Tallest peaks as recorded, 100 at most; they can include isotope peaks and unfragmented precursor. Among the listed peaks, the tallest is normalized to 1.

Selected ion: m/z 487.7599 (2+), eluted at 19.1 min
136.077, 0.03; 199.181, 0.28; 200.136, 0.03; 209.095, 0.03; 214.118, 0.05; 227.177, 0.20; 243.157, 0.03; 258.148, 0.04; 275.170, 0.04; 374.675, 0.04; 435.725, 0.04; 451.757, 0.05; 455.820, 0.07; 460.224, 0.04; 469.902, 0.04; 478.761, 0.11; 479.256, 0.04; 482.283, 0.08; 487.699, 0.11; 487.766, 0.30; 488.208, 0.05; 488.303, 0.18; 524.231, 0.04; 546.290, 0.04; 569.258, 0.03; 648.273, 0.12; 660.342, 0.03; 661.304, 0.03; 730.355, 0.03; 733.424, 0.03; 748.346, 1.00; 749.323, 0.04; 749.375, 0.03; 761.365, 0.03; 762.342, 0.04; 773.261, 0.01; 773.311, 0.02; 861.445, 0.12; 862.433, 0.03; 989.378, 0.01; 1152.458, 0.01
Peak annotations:
ion	m/z
y_2	275.170
y_5	546.290
y_6	661.304
y_7	748.346
y_7^2	374.675
y_8	861.445
b_2	227.177
y_2-NH3	258.148
a_2	199.181
precursor-H2O^2	478.761
precursor-NH3^2	479.256
Potential peptides:
1) LLSDGVDQK: 0.99
Elemental formula: C41H71N11O16 | Calculated mass: 973.5080 Da | Mass error: -2.8 ppm | Share of listed intensity explained: 55% | Stretches of unproven order: G5-D7, Q8-K9

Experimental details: The sample comes from Actinidia chinensis. Extracellular vesicles (pollensomes) were isolated from the medium of kiwi pollen germinated in vitro and profiled by proteomics. The aim was to characterise the vesicle proteome and its markers such as ALIX homolog. Digestion: trypsin. The mass spectrometer was TripleTOF 6600.